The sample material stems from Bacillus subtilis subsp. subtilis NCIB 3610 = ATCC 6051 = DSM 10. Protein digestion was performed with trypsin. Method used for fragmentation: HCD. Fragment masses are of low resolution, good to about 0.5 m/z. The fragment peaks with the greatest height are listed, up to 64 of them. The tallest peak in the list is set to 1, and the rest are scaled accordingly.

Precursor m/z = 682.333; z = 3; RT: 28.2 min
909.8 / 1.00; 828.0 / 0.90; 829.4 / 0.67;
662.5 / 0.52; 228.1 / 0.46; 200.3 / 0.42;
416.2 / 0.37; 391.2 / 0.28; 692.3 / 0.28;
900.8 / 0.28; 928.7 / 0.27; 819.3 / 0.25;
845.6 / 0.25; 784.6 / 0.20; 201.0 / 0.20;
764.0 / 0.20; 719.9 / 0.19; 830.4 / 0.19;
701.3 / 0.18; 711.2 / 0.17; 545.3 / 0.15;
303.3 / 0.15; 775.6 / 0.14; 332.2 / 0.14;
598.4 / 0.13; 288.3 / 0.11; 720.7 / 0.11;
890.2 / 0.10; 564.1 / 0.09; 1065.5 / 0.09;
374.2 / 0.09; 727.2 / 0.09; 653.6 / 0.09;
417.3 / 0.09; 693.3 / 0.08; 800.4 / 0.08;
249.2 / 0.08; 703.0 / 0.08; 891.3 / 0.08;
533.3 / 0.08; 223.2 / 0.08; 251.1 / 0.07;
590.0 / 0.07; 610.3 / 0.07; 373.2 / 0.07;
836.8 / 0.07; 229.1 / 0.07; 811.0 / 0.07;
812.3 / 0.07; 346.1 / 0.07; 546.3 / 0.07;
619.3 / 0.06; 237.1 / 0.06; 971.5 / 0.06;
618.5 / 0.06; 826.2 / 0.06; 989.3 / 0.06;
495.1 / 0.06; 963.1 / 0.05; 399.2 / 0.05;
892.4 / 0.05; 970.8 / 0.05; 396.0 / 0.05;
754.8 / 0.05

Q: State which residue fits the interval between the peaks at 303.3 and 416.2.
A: A difference of 112.9 is observed; it matches leucine or isoleucine (L/I), residue mass 113.1.

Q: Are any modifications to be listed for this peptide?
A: No modifications to list.

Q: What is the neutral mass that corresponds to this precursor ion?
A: M = (m/z − 1.00728) × 3 = 2043.977 Da.

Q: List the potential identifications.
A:
1) NLYSEDSGNHVHFEIRK (confidence 0.99)

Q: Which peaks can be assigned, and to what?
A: y2 303.3, y3 416.2, y4 545.3, y5 692.3, y6 829.4, y7 928.7, y8 1065.5, y8++ 533.3, y11++ 662.5, y12++ 719.9, y13++ 784.6, y14++ 828.0, y15++ 909.8, b2 228.1, b3 391.2, y3-NH3 399.2, y6-NH3 812.3, b3-H2O 373.2, b3-NH3 374.2, a2 200.3, y3 isotope 417.3, y4 isotope 546.3, y5 isotope 693.3, y6 isotope 830.4

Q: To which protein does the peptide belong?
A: Stage II sporulation protein Q (spoIIQ, P71044), residues 193 to 209.